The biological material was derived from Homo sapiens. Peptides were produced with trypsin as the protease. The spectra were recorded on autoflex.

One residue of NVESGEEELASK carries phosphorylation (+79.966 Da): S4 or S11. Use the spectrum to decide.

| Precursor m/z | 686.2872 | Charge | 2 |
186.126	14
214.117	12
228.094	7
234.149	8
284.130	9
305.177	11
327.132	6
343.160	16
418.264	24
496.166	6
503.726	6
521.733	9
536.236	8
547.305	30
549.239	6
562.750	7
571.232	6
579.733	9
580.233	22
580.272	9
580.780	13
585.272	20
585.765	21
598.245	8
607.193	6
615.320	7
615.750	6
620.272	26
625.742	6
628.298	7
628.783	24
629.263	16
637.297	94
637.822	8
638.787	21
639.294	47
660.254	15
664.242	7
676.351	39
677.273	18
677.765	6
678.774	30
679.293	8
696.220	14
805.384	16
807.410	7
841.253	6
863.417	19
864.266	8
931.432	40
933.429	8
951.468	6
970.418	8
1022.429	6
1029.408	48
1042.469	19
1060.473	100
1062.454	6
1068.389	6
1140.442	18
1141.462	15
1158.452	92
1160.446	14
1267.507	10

A fit to y4 at 418.264, y5 at 547.305 and y6 at 676.351 is obtained with S4 and not with S11. NVES(ph)GEEELASK, with S4 as the site.

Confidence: 0.99
Marked peaks: 186.126 -> a2, 214.117 -> b2, 305.177 -> y3, 343.160 -> b3, 418.264 -> y4, 547.305 -> y5, 579.733 -> y10(2+), 580.272 -> y11-H3PO4(2+), 598.245 -> b6-H3PO4, 629.263 -> y11(2+), 637.297 -> prec-H3PO4(2+), 676.351 -> y6, 677.273 -> prec-H2O(2+), 677.765 -> prec-NH3(2+), 696.220 -> b6, 805.384 -> y7, 931.432 -> y9-H3PO4, 1029.408 -> y9, 1060.473 -> y10-H3PO4, 1140.442 -> y10-H2O, 1158.452 -> y10